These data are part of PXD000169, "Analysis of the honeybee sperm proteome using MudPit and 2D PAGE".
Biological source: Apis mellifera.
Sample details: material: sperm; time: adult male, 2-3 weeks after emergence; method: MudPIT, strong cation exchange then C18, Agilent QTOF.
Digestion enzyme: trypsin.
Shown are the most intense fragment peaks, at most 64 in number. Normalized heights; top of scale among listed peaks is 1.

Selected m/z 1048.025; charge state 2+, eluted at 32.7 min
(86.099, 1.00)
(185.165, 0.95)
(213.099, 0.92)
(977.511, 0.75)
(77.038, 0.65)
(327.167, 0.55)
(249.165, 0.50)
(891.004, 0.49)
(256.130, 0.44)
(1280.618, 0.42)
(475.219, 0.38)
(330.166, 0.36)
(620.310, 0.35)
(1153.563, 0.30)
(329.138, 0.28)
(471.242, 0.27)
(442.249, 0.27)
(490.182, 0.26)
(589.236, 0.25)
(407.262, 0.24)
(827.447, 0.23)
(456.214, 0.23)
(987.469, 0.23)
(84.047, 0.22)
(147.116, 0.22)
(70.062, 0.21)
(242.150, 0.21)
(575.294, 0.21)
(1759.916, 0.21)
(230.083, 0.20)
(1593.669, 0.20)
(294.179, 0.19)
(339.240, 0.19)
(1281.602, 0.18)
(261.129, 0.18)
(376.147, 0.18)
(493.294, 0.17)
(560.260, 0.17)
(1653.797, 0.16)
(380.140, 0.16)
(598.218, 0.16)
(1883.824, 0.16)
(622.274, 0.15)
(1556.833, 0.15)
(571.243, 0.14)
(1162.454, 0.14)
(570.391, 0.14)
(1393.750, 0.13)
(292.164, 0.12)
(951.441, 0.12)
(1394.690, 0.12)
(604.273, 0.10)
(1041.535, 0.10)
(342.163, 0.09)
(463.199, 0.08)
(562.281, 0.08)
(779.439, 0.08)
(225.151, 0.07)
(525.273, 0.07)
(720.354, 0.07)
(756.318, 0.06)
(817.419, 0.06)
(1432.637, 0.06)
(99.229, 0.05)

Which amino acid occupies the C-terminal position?
K = lysine.

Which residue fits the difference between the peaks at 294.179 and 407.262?
The two peaks differ by 113.083; this matches leucine or isoleucine (L/I), residue mass 113.084.

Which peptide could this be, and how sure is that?
LVNDPYISTDYMIYLFK
Confidence: confident

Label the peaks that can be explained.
{"70.062": "P immonium", "86.099": "L/I immonium", "147.116": "y1", "185.165": "a2", "294.179": "y2", "376.147": "int(DPY)", "380.140": "int(TDY)", "407.262": "y3", "562.281": "int(PYIST)", "977.511": "y7", "1280.618": "y10", "1281.602": "b11", "1653.797": "y13"}

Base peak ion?
Assignment for m/z 86.099: L/I immonium, i.e. the immonium ion of leucine or isoleucine.

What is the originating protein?
glyceraldehyde-3-phosphate dehydrogenase (phosphorylating) (413924, A0A7M7GYR6), residues 55 to 71.